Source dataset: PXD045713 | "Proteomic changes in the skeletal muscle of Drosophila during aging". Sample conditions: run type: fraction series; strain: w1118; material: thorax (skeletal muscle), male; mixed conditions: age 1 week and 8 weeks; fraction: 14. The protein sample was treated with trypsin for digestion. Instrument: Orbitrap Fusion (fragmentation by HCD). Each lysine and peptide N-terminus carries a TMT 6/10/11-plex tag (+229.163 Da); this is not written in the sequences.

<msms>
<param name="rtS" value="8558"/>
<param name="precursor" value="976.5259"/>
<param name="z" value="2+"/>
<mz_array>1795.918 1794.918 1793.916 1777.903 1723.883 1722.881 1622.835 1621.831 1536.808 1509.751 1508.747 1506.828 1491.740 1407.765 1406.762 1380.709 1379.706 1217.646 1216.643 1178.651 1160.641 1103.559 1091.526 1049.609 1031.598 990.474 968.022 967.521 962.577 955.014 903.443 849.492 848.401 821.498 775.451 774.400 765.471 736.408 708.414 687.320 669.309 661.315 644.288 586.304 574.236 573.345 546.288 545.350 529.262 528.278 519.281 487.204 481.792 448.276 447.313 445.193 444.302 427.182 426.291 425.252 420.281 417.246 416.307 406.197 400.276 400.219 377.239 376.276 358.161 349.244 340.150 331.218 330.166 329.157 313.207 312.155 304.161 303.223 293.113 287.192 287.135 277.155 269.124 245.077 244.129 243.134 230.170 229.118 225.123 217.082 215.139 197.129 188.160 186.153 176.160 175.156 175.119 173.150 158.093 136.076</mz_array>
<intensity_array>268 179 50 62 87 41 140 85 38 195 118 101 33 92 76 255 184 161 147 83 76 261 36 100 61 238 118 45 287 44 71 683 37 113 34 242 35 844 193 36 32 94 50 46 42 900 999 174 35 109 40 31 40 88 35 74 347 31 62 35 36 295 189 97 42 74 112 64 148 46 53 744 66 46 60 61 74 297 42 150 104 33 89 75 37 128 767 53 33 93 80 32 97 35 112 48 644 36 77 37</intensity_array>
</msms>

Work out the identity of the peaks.
175.119 [y1+]; 304.161 [y2+]; 417.246 [y3+]; 546.288 [y4+]; 661.315 [y5+]; 774.400 [y6+]; 903.443 [y7+]; 990.474 [y8+]; 1103.559 [y9+]; 1216.643 [y10+]; 1379.706 [y11+]; 1508.747 [y12+]; 1621.831 [y13+]; 331.218 [b1+]; 444.302 [b2+]; 573.345 [b3+]; 736.408 [b4+]; 849.492 [b5+]; 962.577 [b6+]; 1049.609 [b7+]; 1178.651 [b8+]; 1406.762 [b10+]; 158.093 [y1-NH3+]; 287.135 [y2-NH3+]; 400.219 [y3-NH3+]; 528.278 [y4-H2O+]; 529.262 [y4-NH3+]; 644.288 [y5-NH3+]; 426.291 [b2-H2O+]; 1031.598 [b7-H2O+]; 1160.641 [b8-H2O+]; 303.223 [a1+]; 416.307 [a2+]; 545.350 [a3+]; 708.414 [a4+]; 821.498 [a5+]; 967.521 [p-H2O++]; 215.139 [int. IE-CO]; 217.082 [int. SE]; 225.123 [int. IE-H2O]; 229.118 [int. LD]; 243.134 [int. IE]; 245.077 [int. DE]; 277.155 [int. YI]; 293.113 [int. EY]; 312.155 [int. ISE-H2O]; 330.166 [int. ISE]; 340.150 [int. ELD-H2O]; 358.161 [int. ELD]; 406.197 [int. IEY]; 445.193 [int. SELD]; 487.204 [int. ELDE]; 519.281 [int. IEYI]; 136.076 [Y immonium]; 230.170 [tag ion]; 1217.646 [y10+ isotope]; 1380.709 [y11+ isotope]; 1407.765 [b10+ isotope]; 1509.751 [y12+ isotope]; 1622.835 [y13+ isotope]

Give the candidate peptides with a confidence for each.
  TIEYIISELDELER - 99%

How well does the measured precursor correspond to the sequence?
Error +1.0 ppm vs. calculated m/z 976.5249.

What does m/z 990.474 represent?
The ion y8+ gives the peak at m/z 990.474; it corresponds to the last 8 residues (SELDELER), charge 1+.